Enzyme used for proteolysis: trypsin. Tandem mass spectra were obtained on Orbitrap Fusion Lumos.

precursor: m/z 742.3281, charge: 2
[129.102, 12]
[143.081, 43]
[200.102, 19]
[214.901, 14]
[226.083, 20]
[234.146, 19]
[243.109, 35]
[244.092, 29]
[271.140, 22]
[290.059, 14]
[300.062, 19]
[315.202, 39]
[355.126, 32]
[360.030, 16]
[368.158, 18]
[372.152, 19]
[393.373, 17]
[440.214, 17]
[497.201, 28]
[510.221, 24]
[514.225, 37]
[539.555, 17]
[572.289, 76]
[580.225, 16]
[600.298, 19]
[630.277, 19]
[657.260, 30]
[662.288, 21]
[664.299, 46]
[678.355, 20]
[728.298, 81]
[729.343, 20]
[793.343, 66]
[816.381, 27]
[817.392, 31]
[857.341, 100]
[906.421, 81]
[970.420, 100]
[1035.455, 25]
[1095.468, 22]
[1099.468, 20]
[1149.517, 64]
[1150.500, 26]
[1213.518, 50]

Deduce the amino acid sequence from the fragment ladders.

For precursor m/z 742.3281 and charge 2+: neutral mass 1482.642 Da.

y ladder, starting at 19.018 for water plus a proton, read from the C-terminus:
y2 234.146: +215.128 = perhaps K + S (order unknown)
y4 510.221: +276.075 = perhaps E + M(+15.99) (order unknown)
y5 657.260: +147.039 = M(+15.99)
y6 728.298: +71.038 = A
y7 857.341: +129.043 = E
y8 970.420: +113.079 = L/I
y9 1099.468: +129.048 = E
y10 1213.518: +114.050 = N
From: last y ion; to: whole peptide (MH+); difference: 270.13 = perhaps N + R (order unknown)

b fragments, read from the N-terminus, starting with one proton (1.007):
b2 143.081: +142.074 = possibly A + A
b3 271.140: +128.059 = Q
b5 514.225: +243.085 = perhaps D + Q, or E + N, or G + W (order unknown)

Partial sequence: <gap 142.074>QNELEAM[Oxidation]<gap 276.075><gap 215.128>. L = Leu or Ile.

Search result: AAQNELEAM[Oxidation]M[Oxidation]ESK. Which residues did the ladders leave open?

AA accounts for the 142.074 gap (calc. 142.074).
M[Oxidation]E accounts for the 276.075 gap (calc. 276.078).
SK accounts for the 215.128 gap (calc. 215.127).
Its calculated mass is 1482.633 Da, and the precursor gives 1482.642.

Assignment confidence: 99%
Fragment ions:
y8: 970.42
y7: 857.34
y6: 728.30
y8-64: 906.42
y7-64: 793.34
y10-64: 1149.52
y10: 1213.52
y6-64: 664.30
b2: 143.08
b5: 514.23
internal-QN: 243.11
y5: 657.26
internal-NE: 244.09
b5-17: 497.20
y4: 510.22
b3: 271.14
y11-18(2+): 662.29
internal-NE-18: 226.08
y9: 1099.47
internal-QNE: 372.15
internal-AQ: 200.10
y2: 234.15
b4-17: 368.16
y1-18: 129.10